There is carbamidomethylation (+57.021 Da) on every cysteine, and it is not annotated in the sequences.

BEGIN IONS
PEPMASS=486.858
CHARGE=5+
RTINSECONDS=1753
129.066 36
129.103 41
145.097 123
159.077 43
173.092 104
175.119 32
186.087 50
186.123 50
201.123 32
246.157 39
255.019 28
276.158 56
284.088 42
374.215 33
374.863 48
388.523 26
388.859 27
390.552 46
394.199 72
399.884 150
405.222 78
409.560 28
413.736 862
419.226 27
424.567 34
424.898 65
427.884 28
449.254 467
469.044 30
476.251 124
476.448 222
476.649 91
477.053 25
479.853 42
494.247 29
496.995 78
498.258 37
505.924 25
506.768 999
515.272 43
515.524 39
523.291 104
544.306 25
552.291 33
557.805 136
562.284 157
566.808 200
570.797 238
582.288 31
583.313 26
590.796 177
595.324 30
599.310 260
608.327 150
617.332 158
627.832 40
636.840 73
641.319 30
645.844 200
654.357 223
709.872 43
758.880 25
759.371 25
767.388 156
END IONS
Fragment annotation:
175.119: y1+
246.157: y2+
374.215: y3+
413.736: y7++
276.158: y7+++
449.254: y8++
506.768: y9++
570.797: y10++
599.310: y11++
173.092: b2+
523.291: b10++
566.808: b11++
617.332: b12++
645.844: b13++
709.872: b14++
767.388: b15++
405.222: y7-NH3++
498.258: y9-NH3++
562.284: y10-NH3++
590.796: y11-NH3++
641.319: y12-NH3++
557.805: b11-H2O++
608.327: b12-H2O++
636.840: b13-H2O++
758.880: b15-NH3++
145.097: a2+
129.066: internal AG
159.077: internal AS
186.087: internal GQ
186.123: internal GK
Top hit: TAGKIFRAEASTGQDAPRQAQAR
Confidence: high, 99%
Molecular formula: C101H168N36O34; Calculated monoisotopic mass: 2429.2524 Da; Matched intensity: 73%; Bond coverage: 11 of 22; Source protein: Uncharacterized protein C19orf44 (C19orf44, Q9H6X5); Position in protein: 392-414; Taxon: Homo sapiens

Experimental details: The sample was prepared from Homo sapiens. Proteolysis was carried out with trypsin. Method used for fragmentation: HCD.